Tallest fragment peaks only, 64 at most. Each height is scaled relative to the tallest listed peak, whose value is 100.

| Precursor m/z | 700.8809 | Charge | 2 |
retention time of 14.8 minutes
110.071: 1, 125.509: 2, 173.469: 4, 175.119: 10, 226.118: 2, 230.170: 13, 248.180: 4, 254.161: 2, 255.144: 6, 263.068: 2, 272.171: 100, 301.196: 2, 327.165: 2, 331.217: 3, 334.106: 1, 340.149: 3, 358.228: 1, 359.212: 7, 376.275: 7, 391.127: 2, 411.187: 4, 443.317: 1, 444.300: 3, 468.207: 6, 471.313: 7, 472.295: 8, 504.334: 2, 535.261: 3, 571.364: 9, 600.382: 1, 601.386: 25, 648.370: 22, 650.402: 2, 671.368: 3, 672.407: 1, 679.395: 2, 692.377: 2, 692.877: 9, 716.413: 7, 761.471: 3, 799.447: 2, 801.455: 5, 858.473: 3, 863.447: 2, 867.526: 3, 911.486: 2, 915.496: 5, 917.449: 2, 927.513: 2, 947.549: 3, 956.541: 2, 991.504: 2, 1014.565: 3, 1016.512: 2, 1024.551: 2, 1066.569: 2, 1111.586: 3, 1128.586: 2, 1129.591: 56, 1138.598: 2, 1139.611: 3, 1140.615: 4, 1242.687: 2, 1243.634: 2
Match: (tmt)-EIVETGGVDPR - very high
Modifications: a TMT 6/10/11-plex tag on the N-terminus
Calculated mass: 1399.7510 Da
Matched intensity: 57%
Bond coverage: 9 of 10
Source protein: Maintenance of telomere capping protein 1 (CTHT_0074470, G0SI47)
Protein positions: 444-454
Protein's organism: Chaetomium thermophilum
Labelled peaks:
* 175.119 = y1
* 230.170 = intact tag
* 254.161 = y2-H2O
* 255.144 = y2-NH3
* 272.171 = y2
* 331.217 = a1
* 359.212 = b1
* 444.300 = a2
* 472.295 = b2
* 571.364 = b3
* 801.455 = b5
* 858.473 = b6
* 915.496 = b7
* 1014.565 = b8
* 1111.586 = b9-H2O
* 1129.591 = b9

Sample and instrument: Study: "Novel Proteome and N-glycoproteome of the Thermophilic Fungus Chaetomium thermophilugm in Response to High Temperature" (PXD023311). Taxon: Thermochaetoides thermophila. Sample conditions: strain: CGMCC 3.17990; material: mycelium; medium: CCM medium; time: 3 days growth; temperature: 30, 50 and 55 °C mixed in one TMT set; fraction: 3. Proteins were digested with trypsin. Acquisition details: instrument Q Exactive Plus, fragmentation HCD.